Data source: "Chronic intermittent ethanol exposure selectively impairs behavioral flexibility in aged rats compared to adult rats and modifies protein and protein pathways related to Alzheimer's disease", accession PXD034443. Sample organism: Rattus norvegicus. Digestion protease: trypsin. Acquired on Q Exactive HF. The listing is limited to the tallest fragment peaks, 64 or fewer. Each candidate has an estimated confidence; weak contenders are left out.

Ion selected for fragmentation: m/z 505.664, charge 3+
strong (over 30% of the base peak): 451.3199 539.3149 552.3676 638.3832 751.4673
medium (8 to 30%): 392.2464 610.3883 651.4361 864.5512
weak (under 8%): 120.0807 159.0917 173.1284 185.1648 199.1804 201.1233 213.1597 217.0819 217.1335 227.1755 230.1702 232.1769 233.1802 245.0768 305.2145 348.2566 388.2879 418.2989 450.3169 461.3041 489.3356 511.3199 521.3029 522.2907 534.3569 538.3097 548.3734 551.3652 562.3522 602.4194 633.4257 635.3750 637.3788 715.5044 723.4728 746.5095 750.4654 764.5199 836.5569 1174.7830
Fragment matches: y1 = 451.3199, y2 = 552.3676, y3 = 651.4361, y4 = 764.5199, b1 = 392.2464, b2 = 539.3149, b3 = 638.3832, b4 = 751.4673, b5 = 864.5512, y2-18 = 534.3569, y3-18 = 633.4257, y4-18 = 746.5095, b2-18 = 521.3029, a2 = 511.3199, a3 = 610.3883, a4 = 723.4728, a5 = 836.5569, int(VT-28) = 173.1284, int(VI-28) = 185.1648, int(II-28) = 199.1804, int(VT) = 201.1233, int(VI) = 213.1597, int(II) = 227.1755, imm(F) = 120.0807, whole tag = 305.2145
Candidate: (tmtpro)-SFVIIVTK(tmtpro) [firm, 99%]
Mods: a TMTpro tag on the N-terminus and a TMTpro tag on K8
Source protein: Phosphopantothenate--cysteine ligase (Ppcs, D4A6X7)
Taxon: Rattus norvegicus
Order not shown by the fragments: none